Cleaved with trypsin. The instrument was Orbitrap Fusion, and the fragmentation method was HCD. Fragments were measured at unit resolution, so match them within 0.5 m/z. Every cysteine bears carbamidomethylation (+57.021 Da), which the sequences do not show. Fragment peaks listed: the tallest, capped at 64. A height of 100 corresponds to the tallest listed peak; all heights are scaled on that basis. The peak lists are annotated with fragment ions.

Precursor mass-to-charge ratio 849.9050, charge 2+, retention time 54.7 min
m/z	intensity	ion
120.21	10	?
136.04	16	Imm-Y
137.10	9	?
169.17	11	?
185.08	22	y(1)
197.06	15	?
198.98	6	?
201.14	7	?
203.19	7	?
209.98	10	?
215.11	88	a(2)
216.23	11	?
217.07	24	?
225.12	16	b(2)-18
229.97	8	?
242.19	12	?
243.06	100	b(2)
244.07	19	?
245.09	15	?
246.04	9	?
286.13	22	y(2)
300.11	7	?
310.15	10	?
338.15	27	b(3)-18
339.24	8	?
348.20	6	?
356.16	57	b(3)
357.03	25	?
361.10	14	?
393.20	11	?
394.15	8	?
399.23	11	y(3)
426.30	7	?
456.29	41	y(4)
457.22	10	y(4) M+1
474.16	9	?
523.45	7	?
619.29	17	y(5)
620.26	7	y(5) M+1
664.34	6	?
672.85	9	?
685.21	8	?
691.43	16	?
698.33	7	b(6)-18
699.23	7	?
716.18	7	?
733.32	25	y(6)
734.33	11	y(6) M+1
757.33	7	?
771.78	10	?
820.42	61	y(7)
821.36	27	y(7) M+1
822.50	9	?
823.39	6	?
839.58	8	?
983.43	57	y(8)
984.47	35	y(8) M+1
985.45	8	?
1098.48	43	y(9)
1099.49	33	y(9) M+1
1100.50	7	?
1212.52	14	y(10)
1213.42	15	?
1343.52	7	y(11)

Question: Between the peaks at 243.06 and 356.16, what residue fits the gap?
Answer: The step is 113.10; leucine or isoleucine (L/I) has residue mass 113.08 and matches it.

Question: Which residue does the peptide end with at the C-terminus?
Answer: That is arginine (R).

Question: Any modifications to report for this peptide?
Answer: Yes, it carries a heavy SILAC label on R14.

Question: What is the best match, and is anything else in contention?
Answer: ELLMNDYSNYGLTR(+10) [99%]

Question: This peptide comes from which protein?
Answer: Imidazole glycerol phosphate synthase hisHF (HIS7, P33734), residues 225 to 238.

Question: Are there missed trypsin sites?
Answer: No missed sites.